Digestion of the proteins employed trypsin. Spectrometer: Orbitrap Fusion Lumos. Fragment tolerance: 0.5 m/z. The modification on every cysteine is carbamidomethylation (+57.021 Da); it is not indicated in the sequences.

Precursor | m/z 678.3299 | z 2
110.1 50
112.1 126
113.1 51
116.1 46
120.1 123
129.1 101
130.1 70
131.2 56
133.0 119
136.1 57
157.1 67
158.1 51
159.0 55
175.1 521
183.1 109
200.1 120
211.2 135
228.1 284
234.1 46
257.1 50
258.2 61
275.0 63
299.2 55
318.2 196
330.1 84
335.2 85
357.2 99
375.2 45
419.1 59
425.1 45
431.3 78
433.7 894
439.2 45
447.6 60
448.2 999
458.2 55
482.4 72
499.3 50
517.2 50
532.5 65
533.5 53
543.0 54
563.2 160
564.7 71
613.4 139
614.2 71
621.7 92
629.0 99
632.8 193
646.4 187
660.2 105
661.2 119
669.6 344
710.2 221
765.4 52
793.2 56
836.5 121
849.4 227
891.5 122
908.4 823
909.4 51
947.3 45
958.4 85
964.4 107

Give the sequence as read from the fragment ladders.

The neutral mass is 1354.645 Da for the 2+ precursor at m/z 678.3299.

The y series is read from the C-terminus and starts from water plus a proton (19.018):
y1 175.1: +156.1 = R
y2 335.2: +160.1 = C(+57.02)
y3 448.2: +113.0 = L/I
y4 563.2: +115.0 = D
y5 710.2: +147.0 = F
Spacing between the final y ion and MH+: 645.5 = a gap that this step does not resolve

b ladder, starting at 1.007 for a proton, read from the N-terminus:
b2 228.1: +227.1 = possibly A + R, or K/Q + V, or L/I + N
b3 375.2: +147.1 = F
b5 646.4: +271.2 = possibly D + R
b7 908.4: +262.0 = possibly D + F, or D + M(+15.99), or M + M, or V + Y
Remainder from the last b ion to MH+ minus water: 429.2 = a gap that this step does not resolve

So far the sequence reads [227.1]F[271.2]FDLCR, with masses in place of the unread parts. Any L could be I.

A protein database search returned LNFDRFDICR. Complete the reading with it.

227.1 Da is LN, whose residues add up to 227.127.
271.2 Da is DR, whose residues add up to 271.128.
The peptide's calculated mass is 1354.645 Da.

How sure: secure
Peak identities: {"448.2": "y3", "433.7": "y6++", "908.4": "b7", "175.1": "y1", "669.6": "prec-H2O++", "228.1": "b2", "849.4": "y6-NH3", "710.2": "y5", "318.2": "y2-NH3", "646.4": "b5", "563.2": "y4", "211.2": "b2-NH3", "120.1": "imm(F)", "891.5": "b7-NH3", "200.1": "a2", "964.4": "y7-NH3", "357.2": "b3-H2O", "621.7": "y9++", "335.2": "y2", "431.3": "y3-NH3", "157.1": "y1-H2O", "765.4": "a6", "909.4": "b7 isotope", "375.2": "b3"}